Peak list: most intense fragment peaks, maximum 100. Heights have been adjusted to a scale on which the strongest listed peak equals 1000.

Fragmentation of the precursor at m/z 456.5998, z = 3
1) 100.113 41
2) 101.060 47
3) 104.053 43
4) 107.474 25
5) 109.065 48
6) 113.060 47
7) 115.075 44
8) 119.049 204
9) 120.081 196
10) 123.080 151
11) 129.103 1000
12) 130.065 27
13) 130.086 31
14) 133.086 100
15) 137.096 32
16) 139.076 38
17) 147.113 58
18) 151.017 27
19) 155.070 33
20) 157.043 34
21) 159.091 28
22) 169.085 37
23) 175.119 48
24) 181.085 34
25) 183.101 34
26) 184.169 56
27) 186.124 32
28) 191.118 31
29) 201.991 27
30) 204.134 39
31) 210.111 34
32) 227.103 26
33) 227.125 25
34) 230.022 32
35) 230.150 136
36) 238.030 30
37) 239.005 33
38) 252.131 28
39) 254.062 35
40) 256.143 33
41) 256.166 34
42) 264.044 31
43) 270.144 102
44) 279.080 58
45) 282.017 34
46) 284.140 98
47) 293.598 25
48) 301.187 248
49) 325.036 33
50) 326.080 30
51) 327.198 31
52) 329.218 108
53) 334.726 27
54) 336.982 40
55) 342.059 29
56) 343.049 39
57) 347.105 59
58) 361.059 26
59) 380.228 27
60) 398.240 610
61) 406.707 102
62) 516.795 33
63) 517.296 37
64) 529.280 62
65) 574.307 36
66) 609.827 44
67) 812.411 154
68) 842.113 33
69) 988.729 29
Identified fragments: 104.053 is immonium M | 129.103 is y1-H2O | 130.086 is y1-NH3 | 147.113 is y1 | 159.091 is immonium W | 186.124 is y2-H2O | 204.134 is y2 | 301.187 is y3 | 329.218 is b3 | 380.228 is y4-H2O | 398.240 is y4 | 406.707 is y7++ | 529.280 is y5 | 812.411 is y7
Interpretation: VKTKVPWMPPGK [confident]
Modifications: none
Chemical formula: C65H106N16O14S
Theoretical neutral mass: 1366.7795 Da
Precursor error: -1.4 ppm
Protein: Outer dense fiber protein 2 (ODF2, Q5BJF6)
Residues: 61-72
Organism: Homo sapiens

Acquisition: The biological material was derived from Homo sapiens. Conditions of this sample: material: ejaculated spermatozoa. Digestion enzyme: trypsin. Precursors were fragmented using HCD.